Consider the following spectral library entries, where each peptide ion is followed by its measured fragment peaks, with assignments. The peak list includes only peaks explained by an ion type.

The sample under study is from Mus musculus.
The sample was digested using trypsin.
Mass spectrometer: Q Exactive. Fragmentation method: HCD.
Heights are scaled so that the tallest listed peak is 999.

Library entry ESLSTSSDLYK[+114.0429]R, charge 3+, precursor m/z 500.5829
136.0756 312 imm Y
147.0764 45 int(SS-CO)
173.1286 329 int(SL-CO)
175.0717 82 int(SS)
175.1188 388 y1
183.1126 41 int(SL-H2O)
189.0867 499 a2
199.0711 231 b2-H2O
201.1233 251 int(SL)
217.0811 130 b2
272.0870 79 int(SSD-H2O)
290.0980 125 int(SSD)
312.1552 194 b3-H2O
399.1896 166 b4-H2O
417.2565 559 y2
448.2364 85 y6 2+
482.7488 77 y7-H2O 2+
491.7512 120 y7 2+
542.2728 46 y8 2+
580.3200 999 y3
585.7910 92 y9 2+
693.4032 442 y4
808.4324 460 y5
895.4650 470 y6
982.4923 377 y7
1083.5297 39 y8
Chance of being right: 0.99

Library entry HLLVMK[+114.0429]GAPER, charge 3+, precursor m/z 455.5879
102.0552 135 imm E
104.0531 251 imm M
110.0712 669 imm H
175.1187 583 y1
201.1092 100 y3 2+
223.1552 262 a2
251.1488 462 b2
364.2351 238 b3
384.1835 76 y3-NH3
401.2153 478 y3
463.3023 339 b4
472.2505 84 y4
529.2730 999 y5
594.3404 280 b5
Chance of being right: 0.99

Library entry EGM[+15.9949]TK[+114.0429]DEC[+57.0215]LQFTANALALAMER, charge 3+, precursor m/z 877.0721
242.1483 73 int(LQ)
304.1610 74 y2
316.0960 156 b3-H2O
334.1079 82 b3
417.1436 68 b4-H2O
435.2001 223 y3
487.2112 50 int(K[+114.0429]DE)
506.2361 517 y4
619.3238 494 y5
659.2766 88 b5-H2O
661.7654 53 b10 2+
677.2870 68 b5
690.3584 999 y6
803.4406 920 y7
874.4816 380 y8
903.3535 66 b7-H2O
904.8807 78 b15-H2O 2+
921.3576 72 b7
988.5206 935 y9
1042.5270 79 y10-NH3
1059.5596 617 y10
1063.3900 66 b8-H2O
1143.5786 66 y11-NH3
1160.6073 694 y11
1290.6409 62 y12-NH3
1307.6852 463 y12
1322.5377 94 b10
Chance of being right: 0.99

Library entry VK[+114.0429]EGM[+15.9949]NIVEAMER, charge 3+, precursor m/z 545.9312
175.1190 176 y1
201.1231 35 int(VE-CO)
229.1190 29 int(VE)
287.1339 31 y2-NH3
300.1547 44 int(VEA)
338.1607 114 b5 2+
342.2101 49 b2
395.1793 95 b6 2+
435.2006 42 y3
471.2542 33 b3
506.2401 289 y4
617.2672 55 y5-H2O
635.2802 662 y5
675.3112 152 b5
734.3490 999 y6
789.3582 361 b6
847.4327 34 y7
902.4409 55 b7
Chance of being right: 0.99